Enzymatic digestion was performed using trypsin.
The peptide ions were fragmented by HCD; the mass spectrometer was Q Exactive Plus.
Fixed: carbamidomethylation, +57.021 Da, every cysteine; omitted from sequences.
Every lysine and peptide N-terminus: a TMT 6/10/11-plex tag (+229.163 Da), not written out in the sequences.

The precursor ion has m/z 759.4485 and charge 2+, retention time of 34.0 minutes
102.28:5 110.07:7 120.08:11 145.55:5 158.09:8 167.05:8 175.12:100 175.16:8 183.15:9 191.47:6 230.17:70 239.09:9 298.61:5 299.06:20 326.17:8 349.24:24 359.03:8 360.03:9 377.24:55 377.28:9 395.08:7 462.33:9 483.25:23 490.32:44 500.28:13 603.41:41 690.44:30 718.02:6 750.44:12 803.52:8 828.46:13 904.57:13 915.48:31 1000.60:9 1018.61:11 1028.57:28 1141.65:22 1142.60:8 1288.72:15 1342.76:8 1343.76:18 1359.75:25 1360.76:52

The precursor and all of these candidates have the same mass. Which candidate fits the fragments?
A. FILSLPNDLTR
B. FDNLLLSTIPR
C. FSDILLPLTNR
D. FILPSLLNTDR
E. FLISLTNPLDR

E: FLISLTNPLDR. Totals of matched b and y ions: 11 for A, 4 for B, 4 for C, 8 for D and 14 for E.

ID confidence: high
Ions assigned: 175.12: y1; 230.17: intact tag; 377.24: b1; 490.32: b2; 603.41: b3; 915.48: y8; 690.44: b4; 1028.57: y9; 349.24: a1; 483.25: y4-NH3; 1141.65: y10; 1343.76: b10; 828.46: y7; 904.57: b6; 500.28: y4; 750.44: parent-H2O++; 120.08: imm(F); 1018.61: b7; 1000.60: b7-H2O; 462.33: a2; 326.17: int(PLD); 803.52: b5; 158.09: y1-NH3